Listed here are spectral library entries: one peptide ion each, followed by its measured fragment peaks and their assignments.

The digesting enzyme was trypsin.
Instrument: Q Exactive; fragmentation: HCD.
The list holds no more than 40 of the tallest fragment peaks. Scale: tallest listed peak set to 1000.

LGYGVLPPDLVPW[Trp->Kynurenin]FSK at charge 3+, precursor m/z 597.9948
<peaks>
mz 1092.570 intens 143 y9
mz 1025.565 intens 84 b10
mz 912.481 intens 107 b9
mz 767.406 intens 82 y6
mz 668.339 intens 1000 y5
mz 650.328 intens 110 y5-H2O
mz 603.349 intens 191 b6
mz 595.316 intens 247 y10^2
mz 585.339 intens 58 b6-H2O
mz 575.355 intens 151 a6
mz 571.287 intens 81 y4
mz 558.327 intens 84
mz 554.259 intens 60 y4-NH3
mz 522.292 intens 155 internal PPDLV
mz 494.296 intens 74
mz 490.265 intens 225 b5
mz 462.270 intens 222 a5
mz 445.243 intens 96
mz 435.202 intens 171 internal PW[Trp->Kynurenin]F
mz 423.223 intens 294 internal LPPD
mz 395.228 intens 88
mz 391.197 intens 90 b4
mz 388.222 intens 82
mz 381.213 intens 253 y3
mz 377.181 intens 113 internal GYGV
mz 363.202 intens 61 y3-H2O
mz 349.186 intens 96
mz 334.673 intens 161 y5^2
mz 326.171 intens 110 internal PDL
mz 310.139 intens 389 internal PPD
mz 288.134 intens 379 internal PW[Trp->Kynurenin]
mz 278.113 intens 86 internal GYG
mz 234.144 intens 170 y2
mz 225.159 intens 56
mz 221.092 intens 75 internal GY
mz 213.087 intens 122 internal PD
mz 174.055 intens 90
mz 147.113 intens 82 y1
mz 136.075 intens 226 imm. Y
mz 129.102 intens 117 y1-H2O
</peaks>
Confidence: 0.90

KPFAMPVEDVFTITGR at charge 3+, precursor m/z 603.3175
<peaks>
mz 1114.558 intens 188 b10
mz 1037.524 intens 104 y9
mz 1015.490 intens 447 b9
mz 908.483 intens 179 y8
mz 875.465 intens 81
mz 793.456 intens 121 y7
mz 771.422 intens 211 b7
mz 744.425 intens 201
mz 694.387 intens 1000 y6
mz 676.378 intens 113 y6-H2O
mz 575.300 intens 793 b5
mz 547.319 intens 818 y5
mz 508.248 intens 81 b9^2
mz 447.205 intens 94 internal PFAM
mz 446.271 intens 438 y4
mz 444.260 intens 128 b4
mz 441.197 intens 193 internal PVED
mz 357.249 intens 87
mz 333.188 intens 355 y3
mz 326.170 intens 83 internal PVE
mz 316.164 intens 227 y3-NH3
mz 249.123 intens 88 internal FT
mz 245.077 intens 91 internal ED
mz 243.134 intens 78
mz 232.140 intens 112 y2
mz 227.066 intens 84 internal ED-H2O
mz 226.155 intens 86 b2
mz 221.128 intens 93 internal FT-CO
mz 215.139 intens 129 internal TI
mz 201.123 intens 126
mz 197.128 intens 108 internal PV
mz 187.144 intens 118 internal TI-CO
mz 187.107 intens 97
mz 185.164 intens 96
mz 175.119 intens 222 y1
mz 169.133 intens 161 internal PV-CO
mz 158.092 intens 81 y1-NH3
mz 147.113 intens 92
mz 136.075 intens 187
mz 129.102 intens 200
</peaks>
Confidence: 0.99

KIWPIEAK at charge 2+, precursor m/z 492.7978
<peaks>
mz 837.373 intens 41
mz 766.335 intens 99
mz 743.407 intens 200 y6
mz 673.338 intens 70
mz 651.309 intens 44
mz 557.329 intens 190 y5
mz 402.234 intens 84
mz 347.192 intens 68 y3
mz 340.186 intens 102 internal PIE
mz 329.181 intens 61 y3-H2O
mz 270.159 intens 54 y5-H2O^2
mz 249.123 intens 49
mz 246.156 intens 67
mz 224.176 intens 44 b2-H2O
mz 221.128 intens 178
mz 219.113 intens 69
mz 218.150 intens 168 y2
mz 211.144 intens 63
mz 197.165 intens 119
mz 191.118 intens 179
mz 185.165 intens 50
mz 183.149 intens 70
mz 175.119 intens 114
mz 171.112 intens 40
mz 159.091 intens 69 imm. W
mz 147.113 intens 136 y1
mz 136.076 intens 47
mz 130.086 intens 79 y1-NH3
mz 129.102 intens 1000 y1-H2O
mz 120.081 intens 662
mz 102.055 intens 63 imm. E
mz 101.108 intens 105 a1
mz 101.071 intens 48
mz 100.112 intens 45
mz 86.097 intens 452 imm. L/I
mz 84.081 intens 758 imm. K-NH3
mz 84.045 intens 65 imm. E-H2O
mz 74.061 intens 64
mz 72.081 intens 158
mz 70.066 intens 196 imm. P
</peaks>
Confidence: 0.99